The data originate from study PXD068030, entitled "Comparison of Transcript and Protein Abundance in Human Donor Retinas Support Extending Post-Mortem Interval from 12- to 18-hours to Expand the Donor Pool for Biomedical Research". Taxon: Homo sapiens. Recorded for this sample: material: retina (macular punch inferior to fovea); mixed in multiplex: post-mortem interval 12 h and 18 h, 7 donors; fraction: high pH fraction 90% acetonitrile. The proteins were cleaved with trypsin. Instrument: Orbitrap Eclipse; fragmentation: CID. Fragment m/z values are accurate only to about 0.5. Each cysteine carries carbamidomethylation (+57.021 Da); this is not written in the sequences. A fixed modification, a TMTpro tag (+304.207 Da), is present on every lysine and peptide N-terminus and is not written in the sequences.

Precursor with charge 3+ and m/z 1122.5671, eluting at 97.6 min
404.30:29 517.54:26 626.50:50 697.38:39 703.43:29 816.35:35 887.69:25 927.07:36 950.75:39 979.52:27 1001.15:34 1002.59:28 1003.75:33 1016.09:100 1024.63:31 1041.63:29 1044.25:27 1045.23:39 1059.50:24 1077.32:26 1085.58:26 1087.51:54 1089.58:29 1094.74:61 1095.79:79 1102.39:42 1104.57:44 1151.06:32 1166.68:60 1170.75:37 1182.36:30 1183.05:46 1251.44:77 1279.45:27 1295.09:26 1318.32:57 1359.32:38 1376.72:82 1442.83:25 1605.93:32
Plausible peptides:
1) VLWLADCDVSDSSCSSLAATLLANHSLR - 99%
Molecular formula: C137[13C]7H234N38[15N]2O48S2
Calculated monoisotopic mass: 3364.6716 Da
Precursor mass error: +2.3 ppm
Backbone bonds with an ion: 14 of 27
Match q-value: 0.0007
From protein: Ribonuclease inhibitor (RNH1, P13489)
Residues: 374-401
Explained peaks:
1376.72 b9
1095.79 y10
1166.68 y11
626.50 y5
1183.05 y22²⁺
1102.39 y21²⁺
697.38 y6
950.75 y26³⁺
1045.23 y20²⁺
1024.63 y9
404.30 b1
703.43 b3
1002.59 b6
1044.25 b16²⁺
517.54 b2
887.69 b5